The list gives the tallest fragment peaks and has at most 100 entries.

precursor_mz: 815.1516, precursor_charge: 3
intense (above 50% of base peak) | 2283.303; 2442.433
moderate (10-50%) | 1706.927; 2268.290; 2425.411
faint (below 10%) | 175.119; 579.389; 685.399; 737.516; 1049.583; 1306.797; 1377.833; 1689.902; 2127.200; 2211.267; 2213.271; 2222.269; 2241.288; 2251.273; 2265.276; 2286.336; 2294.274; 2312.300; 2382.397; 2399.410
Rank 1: [TMTpro]-K[TMTpro]PLGSGSAAPQRPIATQR
Confidence in the match: probable, 90%
Alternatives: none in contention
PTMs: a TMTpro tag on the N-terminus and a TMTpro tag on K1
Molecular formula: C94[13C]14H185N29[15N]4O30
Share of listed intensity explained: 10%
Bonds covered: 5 of 17
Residues whose order the peaks leave open: P2-A8, P10-R12, P13-Q17
Assignments: 175.119 y_1 | 685.399 y_6 | 737.516 b_1 | 1049.583 y_9-NH3 | 1306.797 b_8 | 1377.833 b_9 | 1689.902 y_17-NH3 | 1706.927 y_17

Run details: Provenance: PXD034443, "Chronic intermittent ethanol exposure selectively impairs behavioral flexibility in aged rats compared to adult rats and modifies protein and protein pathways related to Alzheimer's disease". Sampled organism(s): Rattus norvegicus. Experimental condition: material: hippocampus; time: aged (70 weeks old at start); tmt mix: ethanol gavage and water gavage rats; fraction: 18. The protease used was trypsin. Tandem mass spectra were obtained on Q Exactive HF.